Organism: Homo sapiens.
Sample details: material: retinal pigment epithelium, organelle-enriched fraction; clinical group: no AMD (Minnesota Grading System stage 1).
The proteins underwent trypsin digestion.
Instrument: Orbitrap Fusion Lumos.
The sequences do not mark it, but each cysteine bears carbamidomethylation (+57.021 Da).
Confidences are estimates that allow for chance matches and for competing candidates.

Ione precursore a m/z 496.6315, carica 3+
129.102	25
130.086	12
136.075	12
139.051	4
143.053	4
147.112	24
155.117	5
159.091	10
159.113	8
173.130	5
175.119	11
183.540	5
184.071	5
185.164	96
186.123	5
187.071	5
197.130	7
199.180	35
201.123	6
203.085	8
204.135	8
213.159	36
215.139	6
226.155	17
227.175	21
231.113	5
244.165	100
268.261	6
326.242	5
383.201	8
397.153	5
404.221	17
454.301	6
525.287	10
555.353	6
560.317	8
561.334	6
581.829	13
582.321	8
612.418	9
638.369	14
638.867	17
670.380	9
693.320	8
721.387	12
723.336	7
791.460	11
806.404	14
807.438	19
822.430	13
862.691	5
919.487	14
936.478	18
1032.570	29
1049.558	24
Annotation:
147.112  y1
244.165  y2
454.301  y4
555.353  y5
670.380  y6
807.438  y7
404.221  y7 2+
936.478  y8
1049.558  y9
525.287  y9 2+
581.829  y10 2+
638.369  y11 2+
213.159  b2
326.242  b3
129.102  y1-H2O
130.086  y1-NH3
226.155  y2-H2O
185.164  a2
199.180  int(LI-CO)
227.175  int(LI)
638.867  y11 2+ M+1
Candidate: LVLILEHDTPIPK 99%
PTMs: none | Monoisotopic mass: 1486.8759 Da | Cleavages seen: 10 of 12 | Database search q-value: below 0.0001 | Protein: KICSTOR complex protein SZT2 (SZT2, Q5T011) | Neutral mass: 1486.873 Da | Residues the ladder does not order: L1-V2, P10-I11